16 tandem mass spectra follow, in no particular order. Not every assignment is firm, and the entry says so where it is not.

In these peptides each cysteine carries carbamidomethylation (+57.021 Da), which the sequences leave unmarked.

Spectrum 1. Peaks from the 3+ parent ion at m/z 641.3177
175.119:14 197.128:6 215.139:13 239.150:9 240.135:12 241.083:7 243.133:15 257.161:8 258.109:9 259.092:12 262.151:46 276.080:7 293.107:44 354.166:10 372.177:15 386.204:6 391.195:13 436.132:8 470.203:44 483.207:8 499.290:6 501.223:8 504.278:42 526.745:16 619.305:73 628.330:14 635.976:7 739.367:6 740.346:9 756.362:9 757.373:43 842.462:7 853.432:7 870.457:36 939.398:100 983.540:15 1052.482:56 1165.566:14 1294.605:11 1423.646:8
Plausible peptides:
- EKQLELENLQASYEDL (25%)
- EKQLEELNLQASYEDL (10%)
- anything else (65%)
Identified fragments, taking the likeliest candidate: 1052.482: y9, 1294.605: y11, 1423.646: y12, 386.204: b3, 499.290: b4, 628.330: b5, 870.457: b7, 240.135: b2-H2O, 853.432: b7-NH3, 842.462: a7

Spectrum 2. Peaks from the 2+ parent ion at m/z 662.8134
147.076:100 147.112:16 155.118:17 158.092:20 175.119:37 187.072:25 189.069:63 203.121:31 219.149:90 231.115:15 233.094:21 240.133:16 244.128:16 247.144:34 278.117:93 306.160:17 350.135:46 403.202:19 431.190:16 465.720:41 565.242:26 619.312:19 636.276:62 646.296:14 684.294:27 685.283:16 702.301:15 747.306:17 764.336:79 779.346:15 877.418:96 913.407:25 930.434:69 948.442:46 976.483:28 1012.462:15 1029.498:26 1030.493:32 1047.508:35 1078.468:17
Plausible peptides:
- VFDKEGNGTVMGA (90%)
Identified fragments: 147.076: y2, 278.117: y3, 247.144: b2, 619.312: b5, 948.442: b9, 1047.508: b10, 930.434: b9-H2O, 465.720: b9-H2O++, 1029.498: b10-H2O, 219.149: a2, 187.072: int EG, 189.069: int MG, 203.121: int VM-CO, 231.115: int VM, 244.128: int DK, 1030.493: b10-H2O isotope

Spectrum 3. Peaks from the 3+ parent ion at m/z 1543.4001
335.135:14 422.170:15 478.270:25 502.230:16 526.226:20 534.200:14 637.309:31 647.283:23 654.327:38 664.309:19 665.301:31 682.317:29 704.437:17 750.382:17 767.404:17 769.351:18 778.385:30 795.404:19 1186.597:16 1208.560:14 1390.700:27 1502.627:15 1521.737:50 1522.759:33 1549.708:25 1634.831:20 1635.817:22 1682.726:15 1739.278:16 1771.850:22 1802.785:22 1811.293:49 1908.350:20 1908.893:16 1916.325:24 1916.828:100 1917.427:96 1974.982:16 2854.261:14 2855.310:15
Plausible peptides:
- FLSNGYIPIPGQQDKDNFQETMEAMHIMGFSHEEILSMLK with an M+2 precursor (70%)
- FLSNGYIPIPGQQDKDN[+0.9840]FQETMEAMHIMGFSHEEILSMLK with an M+1 precursor (10%)
- anything else (20%)
Identified fragments, taking the likeliest candidate: 478.270: y4, 704.437: y6, 1186.597: y10, 1390.700: y12, 1521.737: y13, 1634.831: y14, 1811.293: y31++, 682.317: b6, 795.404: b7, 2855.310: b25, 1802.785: y31-NH3++, 502.230: b5-NH3, 664.309: b6-H2O, 665.301: b6-NH3, 778.385: b7-NH3, 654.327: a6, 767.404: a7, 335.135: int NGY, 526.226: int PGQQD

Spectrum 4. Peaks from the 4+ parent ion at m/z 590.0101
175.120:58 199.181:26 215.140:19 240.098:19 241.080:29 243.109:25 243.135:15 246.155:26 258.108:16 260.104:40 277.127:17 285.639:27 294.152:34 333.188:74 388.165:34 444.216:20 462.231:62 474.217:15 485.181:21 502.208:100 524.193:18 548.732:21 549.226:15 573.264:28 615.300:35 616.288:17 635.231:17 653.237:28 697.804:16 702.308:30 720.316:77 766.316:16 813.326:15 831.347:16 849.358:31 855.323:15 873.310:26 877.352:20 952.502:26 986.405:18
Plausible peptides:
- MQQNIQELEEQLEEEESAR, carrying an aluminium ion in place of three protons (+23.958 Da) at an undetermined site (90%)
Identified fragments: 175.120: y1, 246.155: y2, 333.188: y3, 462.231: y4, 720.316: y6, 873.310: y7, 986.405: y8, 260.104: b2, 388.165: b3, 502.208: b4, 615.300: b5, 444.216: y4-H2O, 573.264: y5-H2O, 702.308: y6-H2O, 548.732: y9-H2O++, 549.226: y9-NH3++, 485.181: b4-NH3, 474.217: a4, 215.140: int EL-CO, 240.098: int QE-H2O, 243.109: int QN, 243.135: int EL, 258.108: int QE, 524.193: int EQLE[+23.9581]

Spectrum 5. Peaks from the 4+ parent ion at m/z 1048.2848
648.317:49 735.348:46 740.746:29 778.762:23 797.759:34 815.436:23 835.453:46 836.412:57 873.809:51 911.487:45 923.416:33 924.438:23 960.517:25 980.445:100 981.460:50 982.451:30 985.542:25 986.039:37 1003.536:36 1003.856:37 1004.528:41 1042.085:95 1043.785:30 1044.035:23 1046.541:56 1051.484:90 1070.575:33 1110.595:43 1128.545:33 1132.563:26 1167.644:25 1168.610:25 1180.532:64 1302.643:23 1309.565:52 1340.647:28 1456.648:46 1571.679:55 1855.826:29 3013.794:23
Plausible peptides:
- IGLDDEEKLDLFRVVAGVLHLGNIDFEEAGSTSGGCNLK with an M+2 precursor (90%)
Identified fragments: 648.317: y6, 735.348: y7, 923.416: y9, 980.445: y10, 1051.484: y11, 1180.532: y12, 1309.565: y13, 1456.648: y14, 1571.679: y15, 1855.826: y18, 1128.545: b10, 985.542: b18++, 1042.085: b19++, 1110.595: b20++, 740.746: b20+++, 835.453: b23+++, 911.487: b25+++, 960.517: b26+++, 1003.536: b27+++, 1046.541: b28+++, 986.039: b18++ isotope

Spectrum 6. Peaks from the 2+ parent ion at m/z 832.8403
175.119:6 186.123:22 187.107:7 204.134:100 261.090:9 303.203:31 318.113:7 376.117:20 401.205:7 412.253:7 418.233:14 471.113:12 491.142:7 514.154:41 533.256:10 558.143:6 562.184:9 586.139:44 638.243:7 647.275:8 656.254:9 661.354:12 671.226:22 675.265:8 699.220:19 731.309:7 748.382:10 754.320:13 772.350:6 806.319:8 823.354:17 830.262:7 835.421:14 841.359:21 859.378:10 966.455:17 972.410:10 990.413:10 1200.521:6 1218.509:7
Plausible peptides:
- ADMEDLMSSKDDVGK with an aluminium ion in place of three protons (+23.958 Da) (unlocalised) (90%)
Identified fragments: 204.134: y2, 303.203: y3, 418.233: y4, 533.256: y5, 661.354: y6, 748.382: y7, 835.421: y8, 966.455: y9, 1218.509: y11, 318.113: b3, 586.139: b5, 699.220: b6, 830.262: b7, 186.123: y2-H2O, 187.107: y2-NH3, 401.205: y4-NH3, 1200.521: y11-H2O, 731.309: y13-NH3++, 558.143: a5, 671.226: a6, 261.090: int ME, 376.117: int DME

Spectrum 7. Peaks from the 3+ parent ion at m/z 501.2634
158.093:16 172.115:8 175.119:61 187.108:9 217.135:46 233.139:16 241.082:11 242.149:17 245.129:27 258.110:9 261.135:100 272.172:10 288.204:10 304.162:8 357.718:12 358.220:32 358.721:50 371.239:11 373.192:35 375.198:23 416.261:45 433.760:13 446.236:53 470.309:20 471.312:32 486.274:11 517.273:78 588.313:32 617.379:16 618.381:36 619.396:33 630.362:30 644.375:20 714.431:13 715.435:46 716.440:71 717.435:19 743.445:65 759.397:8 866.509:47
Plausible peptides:
- MIQLQEELAAAER (99%)
Identified fragments: 175.119: y1, 304.162: y2, 375.198: y3, 446.236: y4, 517.273: y5, 630.362: y6, 759.397: y7, 245.129: b2, 373.192: b3, 486.274: b4, 158.093: y1-NH3, 217.135: a2

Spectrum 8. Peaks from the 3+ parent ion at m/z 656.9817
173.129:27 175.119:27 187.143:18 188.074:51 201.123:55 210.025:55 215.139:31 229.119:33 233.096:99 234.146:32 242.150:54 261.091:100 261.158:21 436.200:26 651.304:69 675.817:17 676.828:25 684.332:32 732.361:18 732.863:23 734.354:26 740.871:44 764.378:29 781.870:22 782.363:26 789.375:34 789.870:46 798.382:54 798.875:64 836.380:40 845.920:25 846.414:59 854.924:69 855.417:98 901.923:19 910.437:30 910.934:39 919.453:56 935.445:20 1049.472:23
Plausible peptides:
- MEIDLKDLEAQIEAANK with a calcium ion in place of two protons (+37.947 Da) (unlocalised) (40%)
- anything else (60%)
Identified fragments: 261.158: y2, 684.332: y12++, 740.871: y13++, 798.382: y14++, 854.924: y15++, 919.453: y16++, 261.091: b2, 675.817: y12-NH3++, 732.361: y13-NH3++, 789.375: y14-H2O++, 789.870: y14-NH3++, 845.920: y15-H2O++, 846.414: y15-NH3++, 910.437: y16-H2O++, 910.934: y16-NH3++, 233.096: a2, 651.304: precursor-NH3+++, 201.123: int ID-CO, 229.119: int ID, 242.150: int QI, 732.863: y13-NH3++ isotope

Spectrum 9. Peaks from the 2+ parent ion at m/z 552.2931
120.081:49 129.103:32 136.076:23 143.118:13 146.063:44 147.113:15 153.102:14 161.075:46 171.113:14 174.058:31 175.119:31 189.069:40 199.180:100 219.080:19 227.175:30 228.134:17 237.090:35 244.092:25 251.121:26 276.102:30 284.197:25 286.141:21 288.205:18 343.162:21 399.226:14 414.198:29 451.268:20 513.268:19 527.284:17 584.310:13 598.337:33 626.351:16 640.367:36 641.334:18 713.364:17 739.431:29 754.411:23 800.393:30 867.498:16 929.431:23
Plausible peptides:
- IIGLDQVAGMS (99%)
Identified fragments: 237.090: y2, 227.175: b2, 284.197: b3, 640.367: b6, 739.431: b7, 867.498: b9, 219.080: y2-H2O, 276.102: y3-H2O, 199.180: a2, 228.134: int VAG, 286.141: int GLD, 343.162: int DQV, 399.226: int IGLD, 414.198: int GLDQ

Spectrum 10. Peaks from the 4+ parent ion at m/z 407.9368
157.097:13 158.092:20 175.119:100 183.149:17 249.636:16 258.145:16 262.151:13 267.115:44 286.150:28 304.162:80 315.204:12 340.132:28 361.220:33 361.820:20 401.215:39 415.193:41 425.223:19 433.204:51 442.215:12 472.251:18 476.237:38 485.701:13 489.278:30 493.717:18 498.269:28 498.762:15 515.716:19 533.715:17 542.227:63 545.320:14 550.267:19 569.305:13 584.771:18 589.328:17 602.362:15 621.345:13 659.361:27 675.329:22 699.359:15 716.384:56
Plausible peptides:
- NKQEVMISDLEER with a calcium ion in place of two protons (+37.947 Da) (unlocalised) (40%)
- anything else (60%)
Identified fragments: 175.119: y1, 304.162: y2, 433.204: y3, 515.716: y8++, 542.227: b9++, 158.092: y1-NH3, 286.150: y2-H2O, 415.193: y3-H2O, 533.715: b9-NH3++

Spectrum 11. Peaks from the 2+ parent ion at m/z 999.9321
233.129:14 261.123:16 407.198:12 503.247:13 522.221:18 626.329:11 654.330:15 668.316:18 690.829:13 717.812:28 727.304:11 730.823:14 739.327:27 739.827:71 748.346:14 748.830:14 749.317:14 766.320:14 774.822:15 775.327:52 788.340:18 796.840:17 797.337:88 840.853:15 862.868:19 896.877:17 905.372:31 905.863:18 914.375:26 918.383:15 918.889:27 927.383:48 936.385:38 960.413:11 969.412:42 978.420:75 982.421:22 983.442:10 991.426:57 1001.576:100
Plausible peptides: unassigned

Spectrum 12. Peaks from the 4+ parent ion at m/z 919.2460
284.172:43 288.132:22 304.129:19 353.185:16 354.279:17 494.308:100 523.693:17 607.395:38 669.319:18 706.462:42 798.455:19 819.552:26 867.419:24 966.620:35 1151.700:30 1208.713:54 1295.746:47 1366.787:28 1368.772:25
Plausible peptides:
- VTWDSSFCAVNPRFVAIIIEASGGGAFLVLPLHK with an M+2 precursor (85%)
- anything else (15%)
Identified fragments: 284.172: y2, 494.308: y4, 607.395: y5, 706.462: y6, 819.552: y7, 966.620: y8, 1151.700: y11, 1208.713: y12, 1295.746: y13, 1366.787: y14, 288.132: int TW

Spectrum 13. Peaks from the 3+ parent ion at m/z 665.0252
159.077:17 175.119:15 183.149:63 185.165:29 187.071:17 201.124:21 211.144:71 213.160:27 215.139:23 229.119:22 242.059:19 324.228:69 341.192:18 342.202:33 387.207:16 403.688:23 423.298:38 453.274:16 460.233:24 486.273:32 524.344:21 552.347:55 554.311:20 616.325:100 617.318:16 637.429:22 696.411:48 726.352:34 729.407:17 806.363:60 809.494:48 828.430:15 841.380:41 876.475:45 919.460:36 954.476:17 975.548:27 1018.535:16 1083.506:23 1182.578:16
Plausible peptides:
- HDVDPIELVVFLPALCR (90%)
Identified fragments: 175.119: y1, 616.325: y5, 729.407: y6, 876.475: y7, 975.548: y8, 806.363: b7, 403.688: b7++, 919.460: b8, 460.233: b8++, 1018.535: b9, 342.202: int ELV, 453.274: int PIEL

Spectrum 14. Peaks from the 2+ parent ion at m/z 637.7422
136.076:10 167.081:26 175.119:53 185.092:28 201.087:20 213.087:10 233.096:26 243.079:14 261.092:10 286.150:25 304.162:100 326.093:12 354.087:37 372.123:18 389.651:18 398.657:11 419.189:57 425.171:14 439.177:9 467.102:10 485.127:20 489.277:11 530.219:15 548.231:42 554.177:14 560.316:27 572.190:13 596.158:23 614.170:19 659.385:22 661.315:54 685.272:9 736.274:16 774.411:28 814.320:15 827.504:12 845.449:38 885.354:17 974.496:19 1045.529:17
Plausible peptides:
- EMEAELEDER and an aluminium ion in place of three protons (+23.958 Da), position not fixed by the fragments (90%)
Identified fragments: 175.119: y1, 304.162: y2, 419.189: y3, 548.231: y4, 661.315: y5, 814.320: y6, 885.354: y7, 261.092: b2, 614.170: b5, 286.150: y2-H2O, 530.219: y4-H2O, 398.657: y6-H2O++, 243.079: b2-H2O, 372.123: b3-H2O, 596.158: b5-H2O, 233.096: a2, 201.087: int EA, 354.087: int EAE[+23.9581], 485.127: int MEAE[+23.9581]

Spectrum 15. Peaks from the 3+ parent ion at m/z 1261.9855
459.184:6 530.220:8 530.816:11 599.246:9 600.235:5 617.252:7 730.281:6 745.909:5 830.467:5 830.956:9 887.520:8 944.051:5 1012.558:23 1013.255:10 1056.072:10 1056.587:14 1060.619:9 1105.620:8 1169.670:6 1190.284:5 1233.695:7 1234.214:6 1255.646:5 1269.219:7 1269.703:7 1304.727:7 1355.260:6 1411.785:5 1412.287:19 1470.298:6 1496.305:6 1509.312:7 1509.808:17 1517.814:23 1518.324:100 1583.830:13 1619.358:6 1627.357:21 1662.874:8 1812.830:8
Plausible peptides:
- NTDQASMPDNTAAQKVSHLLGIN[+0.9840]VTDFTRGILTPR with an M+1 precursor (90%)
Identified fragments: 1060.619: y9, 530.816: y9++, 745.909: y13++, 830.956: y15++, 944.051: y17++, 1012.558: y18++, 1056.072: y19++, 1105.620: y20++, 1169.670: y21++, 1233.695: y22++, 1269.219: y23++, 1304.727: y24++, 1355.260: y25++, 1412.287: y26++, 1518.324: y28++, 1583.830: y29++, 1627.357: y30++, 1662.874: y31++, 459.184: b4, 530.220: b5, 617.252: b6, 1509.312: y28-H2O++, 1509.808: y28-NH3++, 599.246: b6-H2O, 600.235: b6-NH3, 730.281: b7-H2O, 1255.646: precursor-H2O+++

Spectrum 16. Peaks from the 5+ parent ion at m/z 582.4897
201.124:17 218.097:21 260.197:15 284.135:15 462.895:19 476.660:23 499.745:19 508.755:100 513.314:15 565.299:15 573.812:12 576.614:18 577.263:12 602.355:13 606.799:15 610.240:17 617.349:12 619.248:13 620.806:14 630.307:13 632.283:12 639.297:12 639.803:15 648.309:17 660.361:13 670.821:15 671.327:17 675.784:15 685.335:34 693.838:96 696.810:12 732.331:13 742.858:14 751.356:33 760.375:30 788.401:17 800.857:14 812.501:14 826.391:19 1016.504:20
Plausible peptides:
- RKLDGETTDLQDQIAELQAQIDELK plus a calcium ion in place of two protons (+37.947 Da), site not determined (40%)
- anything else (60%)
Identified fragments: 260.197: y2, 617.349: y5, 648.309: y11++, 826.391: y14++, 513.314: b4, 1016.504: b9, 508.755: b9++, 565.299: b10++, 639.297: y11-H2O++, 639.803: y11-NH3++, 760.375: y13-NH3++, 499.745: b9-H2O++, 620.806: b11-NH3++

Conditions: The biological source of the sample is Homo sapiens. Recorded for this sample: strain: HEK293T; material: cells; genotype: overexpression of GFP-USF2; treatment: GFP-Trap pull-down (bait GFP-USF2); extract: GFP-Trap eluate. The protease here was trypsin. Spectra were recorded on Orbitrap Exploris 240 using HCD fragmentation.